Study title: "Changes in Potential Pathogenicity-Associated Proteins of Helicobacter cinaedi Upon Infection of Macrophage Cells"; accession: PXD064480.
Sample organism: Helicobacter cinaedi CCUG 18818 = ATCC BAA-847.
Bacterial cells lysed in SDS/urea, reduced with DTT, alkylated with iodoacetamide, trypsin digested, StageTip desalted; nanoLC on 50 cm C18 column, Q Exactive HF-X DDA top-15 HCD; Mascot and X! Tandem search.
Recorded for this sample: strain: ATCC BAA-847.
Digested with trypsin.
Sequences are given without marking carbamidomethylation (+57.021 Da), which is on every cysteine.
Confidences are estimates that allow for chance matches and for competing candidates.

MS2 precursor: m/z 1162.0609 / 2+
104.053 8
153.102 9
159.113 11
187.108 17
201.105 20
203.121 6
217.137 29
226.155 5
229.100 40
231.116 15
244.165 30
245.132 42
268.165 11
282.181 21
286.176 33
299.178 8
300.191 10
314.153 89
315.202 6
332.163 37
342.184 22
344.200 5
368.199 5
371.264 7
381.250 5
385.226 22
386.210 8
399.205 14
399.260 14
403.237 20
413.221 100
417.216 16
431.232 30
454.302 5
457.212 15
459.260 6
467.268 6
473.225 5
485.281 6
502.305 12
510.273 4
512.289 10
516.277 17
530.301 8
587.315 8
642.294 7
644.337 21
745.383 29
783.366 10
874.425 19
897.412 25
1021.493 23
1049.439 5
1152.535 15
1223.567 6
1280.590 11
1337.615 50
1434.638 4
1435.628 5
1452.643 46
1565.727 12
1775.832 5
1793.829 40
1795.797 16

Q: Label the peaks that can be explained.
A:
immonium M 104.05
int(SV-CO) 159.11
int(SV) 187.11
int(PM-CO) 201.11
a2 217.14
y2-H2O 226.16
int(PM) 229.10
y2 244.17
b2 245.13
int(SVV-H2O) 268.17
int(LSV-H2O) 282.18
int(SVV) 286.18
int(LSV) 300.19
b3-H2O 314.15
y3 315.20
b3 332.16
int(PML) 342.18
int(LSVV) 399.26
a4 403.24
b4-H2O 413.22
b4 431.23
int(PMLN[Deamidated]) 457.21
y5 459.26
a5 502.31
b5-H2O 512.29
y6 516.28
b5 530.30
y7 587.32
y8 644.34
y9 745.38
y17²⁺ 783.37
y10 874.43
y19²⁺ 897.41
y11 1021.49
y12 1152.54
y13 1223.57
y14 1280.59
y15 1337.62
y16-H2O 1434.64
y16 1452.64
y17 1565.73
y19 1793.83

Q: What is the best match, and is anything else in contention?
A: MLSVVPMLN[Deamidated]GGAMFETGAGGSAPK
Match probability: 99%

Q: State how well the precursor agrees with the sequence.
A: Compared with the calculated m/z (1162.0602), the error amounts to +0.6 ppm.

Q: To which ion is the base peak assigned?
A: m/z 413.221 represents b4-H2O, namely the first 4 residues (MLSV), charge 1+ after loss of water.

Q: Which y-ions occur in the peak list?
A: y2, y3, y5, y6, y7, y8, y9, y10, y11, y12, y13, y14, y15, y16, y17 and y19.